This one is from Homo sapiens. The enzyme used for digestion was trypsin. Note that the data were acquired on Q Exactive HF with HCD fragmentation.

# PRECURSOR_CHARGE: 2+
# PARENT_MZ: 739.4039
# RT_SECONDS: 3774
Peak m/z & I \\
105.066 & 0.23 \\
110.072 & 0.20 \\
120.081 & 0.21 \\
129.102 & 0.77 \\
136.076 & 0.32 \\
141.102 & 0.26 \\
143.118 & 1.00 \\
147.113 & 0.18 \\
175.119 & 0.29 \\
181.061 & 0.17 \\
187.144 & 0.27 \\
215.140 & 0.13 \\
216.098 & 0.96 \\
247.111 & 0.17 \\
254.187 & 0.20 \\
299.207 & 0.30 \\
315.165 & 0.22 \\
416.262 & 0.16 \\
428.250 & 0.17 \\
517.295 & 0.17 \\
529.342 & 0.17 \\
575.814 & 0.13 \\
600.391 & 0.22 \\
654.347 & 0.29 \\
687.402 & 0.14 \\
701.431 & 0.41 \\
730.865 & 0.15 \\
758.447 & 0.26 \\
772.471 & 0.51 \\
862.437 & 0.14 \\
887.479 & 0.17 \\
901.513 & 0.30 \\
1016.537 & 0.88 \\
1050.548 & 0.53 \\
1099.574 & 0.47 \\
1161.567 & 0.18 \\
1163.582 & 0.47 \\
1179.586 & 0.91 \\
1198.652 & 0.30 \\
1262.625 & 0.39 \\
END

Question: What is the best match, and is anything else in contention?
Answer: [Carbamidomethyl]-LKEYEAAVEQLK
Assignment confidence: highly likely, 85%
Other contenders: none of these, less likely, 15%

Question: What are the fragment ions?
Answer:
m/z 147.113: y1
m/z 517.295: y4
m/z 687.402: y6
m/z 758.447: y7
m/z 887.479: y8
m/z 1050.548: y9
m/z 1179.586: y10
m/z 654.347: y11(2+)
m/z 299.207: b2
m/z 428.250: b3
m/z 862.437: b7
m/z 129.102: y1-H2O
m/z 1161.567: y10-H2O
m/z 143.118: a1
m/z 136.076: imm. Y

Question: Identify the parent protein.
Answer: ATPase family AAA domain-containing protein 3A (ATAD3A, Q9NVI7), residues 93 to 104; number of other genes with the same peptide: 1.